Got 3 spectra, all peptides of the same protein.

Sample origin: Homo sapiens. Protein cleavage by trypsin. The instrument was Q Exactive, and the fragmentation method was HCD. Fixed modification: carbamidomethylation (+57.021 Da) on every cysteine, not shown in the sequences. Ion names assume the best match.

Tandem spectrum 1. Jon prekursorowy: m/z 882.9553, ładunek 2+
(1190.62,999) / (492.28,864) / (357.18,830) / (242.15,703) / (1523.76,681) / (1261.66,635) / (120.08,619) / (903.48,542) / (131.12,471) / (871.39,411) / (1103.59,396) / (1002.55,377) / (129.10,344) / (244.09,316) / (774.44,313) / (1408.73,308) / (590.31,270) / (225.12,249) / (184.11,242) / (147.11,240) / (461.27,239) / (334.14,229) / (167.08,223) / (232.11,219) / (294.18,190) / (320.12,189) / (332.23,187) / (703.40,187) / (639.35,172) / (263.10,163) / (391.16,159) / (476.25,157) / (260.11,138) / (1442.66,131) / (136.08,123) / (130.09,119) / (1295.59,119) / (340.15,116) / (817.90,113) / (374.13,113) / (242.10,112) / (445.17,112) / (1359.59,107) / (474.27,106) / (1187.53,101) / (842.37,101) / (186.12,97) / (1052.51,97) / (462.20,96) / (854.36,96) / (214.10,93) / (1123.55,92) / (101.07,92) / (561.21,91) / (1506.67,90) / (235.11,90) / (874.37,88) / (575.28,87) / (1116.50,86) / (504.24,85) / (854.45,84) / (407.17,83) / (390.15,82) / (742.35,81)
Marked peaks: y1 (147.11), y3 (332.23), y4 (461.27), y5 (590.31), y6 (703.40), y7 (774.44), y8 (903.48), y9 (1002.55), y10 (1103.59), y11 (1190.62), y12 (1261.66), y13 (1408.73), y14 (1523.76), b2 (242.15), b3 (357.18), b4 (504.24), b5 (575.28), y1-H2O (129.10), y1-NH3 (130.09), y15-NH3++ (817.90), b2-NH3 (225.12), b3-NH3 (340.15), a4 (476.25), internal GK (186.12), internal DF-CO (235.11), internal QD (244.09), internal DF (263.10), internal DFA (334.14), internal QDF (391.16), internal QDFA (462.20), imm Q (101.07), imm F (120.08)
Proposed peptide: LQDFASTVEALEEGKK
Conf.: 0.99

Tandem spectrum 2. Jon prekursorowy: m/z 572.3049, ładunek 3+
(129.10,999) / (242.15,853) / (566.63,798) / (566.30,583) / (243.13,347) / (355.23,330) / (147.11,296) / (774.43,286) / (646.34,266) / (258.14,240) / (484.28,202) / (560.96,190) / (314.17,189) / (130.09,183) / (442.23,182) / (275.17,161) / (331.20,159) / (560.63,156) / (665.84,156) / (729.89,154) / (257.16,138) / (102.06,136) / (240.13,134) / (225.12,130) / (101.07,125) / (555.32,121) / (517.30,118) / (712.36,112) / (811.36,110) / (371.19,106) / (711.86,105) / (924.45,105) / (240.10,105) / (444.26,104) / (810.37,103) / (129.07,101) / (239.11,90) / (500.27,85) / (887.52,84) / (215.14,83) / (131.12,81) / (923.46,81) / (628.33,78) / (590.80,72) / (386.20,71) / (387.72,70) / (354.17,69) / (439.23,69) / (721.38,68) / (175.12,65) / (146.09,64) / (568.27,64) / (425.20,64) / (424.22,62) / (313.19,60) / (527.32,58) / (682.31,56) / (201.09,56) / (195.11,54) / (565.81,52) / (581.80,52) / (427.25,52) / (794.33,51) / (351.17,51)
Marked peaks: y1 (147.11), y2 (275.17), y4 (517.30), y5 (646.34), y6 (774.43), y6++ (387.72), y7 (887.52), y7++ (444.26), y9++ (565.81), y11++ (665.84), y12++ (729.89), y1-H2O (129.10), y1-NH3 (130.09), y2-H2O (257.16), y2-NH3 (258.14), y3-H2O (386.20), y4-NH3 (500.27), y5-H2O (628.33), y12-NH3++ (721.38), b2-H2O (239.11), b2-NH3 (240.10), b4-NH3 (439.23), b5-NH3 (568.27), b6-NH3 (682.31), b7-H2O (810.37), b7-NH3 (811.36), b8-H2O (923.46), b10-H2O++ (590.80), b12-H2O++ (711.86), b12-NH3++ (712.36), a1 (101.07), prec-H2O+++ (566.30), prec-NH3+++ (566.63), internal AE (201.09), internal EL-CO (215.14), internal EL-H2O (225.12), internal EL (243.13), internal LEQ (371.19), imm E (102.06)
Proposed peptide: QQKAENELKELEQK
Conf.: 0.99

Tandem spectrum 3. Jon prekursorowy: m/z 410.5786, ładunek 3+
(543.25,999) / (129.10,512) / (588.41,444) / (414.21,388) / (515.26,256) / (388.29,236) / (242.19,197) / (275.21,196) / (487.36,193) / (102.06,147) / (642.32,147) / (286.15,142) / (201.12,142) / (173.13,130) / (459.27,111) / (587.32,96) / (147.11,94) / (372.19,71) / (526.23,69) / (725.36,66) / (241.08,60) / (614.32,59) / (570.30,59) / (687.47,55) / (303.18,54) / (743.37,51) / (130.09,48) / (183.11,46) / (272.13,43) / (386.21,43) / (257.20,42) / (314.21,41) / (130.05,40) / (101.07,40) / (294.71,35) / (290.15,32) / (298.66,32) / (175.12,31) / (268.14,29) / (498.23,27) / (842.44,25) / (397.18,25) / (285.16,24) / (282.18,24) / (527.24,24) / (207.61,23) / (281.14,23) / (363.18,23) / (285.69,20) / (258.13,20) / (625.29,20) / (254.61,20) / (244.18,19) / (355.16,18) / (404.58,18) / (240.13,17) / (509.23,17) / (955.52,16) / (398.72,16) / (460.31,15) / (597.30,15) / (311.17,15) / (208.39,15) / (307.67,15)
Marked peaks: y1 (147.11), y2 (275.21), y3 (388.29), y4 (487.36), y4++ (244.18), y5 (588.41), y5++ (294.71), y6 (687.47), b2 (286.15), b3 (414.21), b3++ (207.61), b4 (543.25), b4++ (272.13), b5 (642.32), b6 (743.37), b6++ (372.19), b7 (842.44), b8 (955.52), y1-H2O (129.10), y1-NH3 (130.09), y2-H2O (257.20), b2-H2O (268.14), b3-NH3 (397.18), b4-NH3 (526.23), b5-NH3 (625.29), b6-H2O (725.36), b6-H2O++ (363.18), a3 (386.21), a4 (515.26), a5 (614.32), prec-H2O+++ (404.58), internal VT-CO (173.13), internal VT-H2O (183.11), internal VT (201.12), internal LK (242.19), internal TVL (314.21), imm Q (101.07), imm E (102.06)
Proposed peptide: REQEVTVLKK
Conf.: 0.99

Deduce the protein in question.
Myosin-11 (MYH11, P35749).